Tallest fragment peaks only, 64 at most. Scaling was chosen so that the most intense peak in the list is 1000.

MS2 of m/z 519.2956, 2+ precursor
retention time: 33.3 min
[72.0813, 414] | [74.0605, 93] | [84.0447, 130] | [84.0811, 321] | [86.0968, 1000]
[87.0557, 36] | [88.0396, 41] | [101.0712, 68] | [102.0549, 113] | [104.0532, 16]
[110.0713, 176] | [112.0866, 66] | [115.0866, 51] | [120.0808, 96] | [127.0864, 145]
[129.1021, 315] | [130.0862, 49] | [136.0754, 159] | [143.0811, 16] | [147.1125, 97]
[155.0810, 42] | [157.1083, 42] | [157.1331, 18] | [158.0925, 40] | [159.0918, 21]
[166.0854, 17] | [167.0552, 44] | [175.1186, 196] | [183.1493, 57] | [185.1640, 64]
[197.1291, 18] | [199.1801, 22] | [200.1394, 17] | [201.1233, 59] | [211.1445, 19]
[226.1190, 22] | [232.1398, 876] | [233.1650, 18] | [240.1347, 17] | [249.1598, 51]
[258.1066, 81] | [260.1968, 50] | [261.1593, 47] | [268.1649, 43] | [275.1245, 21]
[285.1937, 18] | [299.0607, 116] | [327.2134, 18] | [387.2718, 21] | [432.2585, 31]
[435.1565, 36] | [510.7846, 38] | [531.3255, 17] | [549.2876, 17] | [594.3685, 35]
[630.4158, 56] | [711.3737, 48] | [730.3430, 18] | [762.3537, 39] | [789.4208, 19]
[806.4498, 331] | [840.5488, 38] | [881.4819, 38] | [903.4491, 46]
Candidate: RGIPGLPDGR (99%)
Modified residues: none; Formula: C44H76N16O13; Monoisotopic mass: 1036.5778 Da; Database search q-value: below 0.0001; Source protein: Multifunctional protein CAD (CAD, P27708); Residues: 1839-1848; Observed mass: 1036.577 Da
Ions assigned:
86.0968,imm(L/I)
88.0396,imm(D)
112.0866,imm(R-NH3)
127.0864,PG-CO internal
155.0810,PG internal
157.1083,y1-H2O
158.0925,y1-NH3
175.1186,y1
183.1493,IP-CO internal
211.1445,IP internal
232.1398,y2
268.1649,GIP internal
327.2134,b3
510.7846,precursor-NH3²⁺
594.3685,b6
711.3737,y7
789.4208,b8-NH3
806.4498,b8
881.4819,y9

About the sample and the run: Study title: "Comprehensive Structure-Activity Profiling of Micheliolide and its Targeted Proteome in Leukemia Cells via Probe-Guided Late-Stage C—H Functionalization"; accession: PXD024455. organism=Homo sapiens. Recorded for this sample: strain: M9-ENL1; material: cell lysate; extract: neutravidin pull-down with biotinylated micheliolide probe. The digestion used trypsin. Acquired on Q Exactive Plus with HCD.